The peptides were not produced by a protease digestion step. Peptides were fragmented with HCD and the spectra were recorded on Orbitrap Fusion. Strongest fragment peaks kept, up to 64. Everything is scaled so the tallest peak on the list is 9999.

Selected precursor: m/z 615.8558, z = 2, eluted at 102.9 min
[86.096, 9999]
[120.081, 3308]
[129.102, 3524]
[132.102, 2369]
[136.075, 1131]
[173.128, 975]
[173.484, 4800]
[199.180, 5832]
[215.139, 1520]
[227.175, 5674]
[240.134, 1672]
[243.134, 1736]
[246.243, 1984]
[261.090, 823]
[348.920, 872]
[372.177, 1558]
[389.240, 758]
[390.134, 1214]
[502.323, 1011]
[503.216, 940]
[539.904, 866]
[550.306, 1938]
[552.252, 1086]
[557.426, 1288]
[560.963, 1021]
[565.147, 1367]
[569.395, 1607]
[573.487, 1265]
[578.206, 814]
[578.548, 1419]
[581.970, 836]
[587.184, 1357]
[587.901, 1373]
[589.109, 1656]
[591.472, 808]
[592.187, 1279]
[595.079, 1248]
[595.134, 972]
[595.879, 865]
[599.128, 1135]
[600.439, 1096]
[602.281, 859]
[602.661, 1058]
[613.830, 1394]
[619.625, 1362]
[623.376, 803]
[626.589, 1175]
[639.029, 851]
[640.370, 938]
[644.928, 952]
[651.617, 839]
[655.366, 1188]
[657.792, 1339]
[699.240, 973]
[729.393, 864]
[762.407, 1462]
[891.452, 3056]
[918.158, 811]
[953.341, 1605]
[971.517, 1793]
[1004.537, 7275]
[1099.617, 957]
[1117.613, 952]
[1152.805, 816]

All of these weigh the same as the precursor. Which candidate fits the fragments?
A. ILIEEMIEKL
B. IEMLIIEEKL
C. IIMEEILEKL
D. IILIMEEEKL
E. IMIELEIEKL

Best fit: A
Matched b and y ions: 12 for A, 7 for B, 10 for C, 9 for D and 8 for E.

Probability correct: 0.99
Ions assigned: imm L/I 86.10, y8+ 1004.54, a2+ 199.18, b2+ 227.18, y7+ 891.45, y1+ 132.10, b9++ 550.31, b8+ 971.52, internal IEE 372.18, y6+ 762.41, internal EEM 390.13, y4+ 502.32, b9+ 1099.62, y9+ 1117.61, internal IEEM 503.22, b6+ 729.39, y3+ 389.24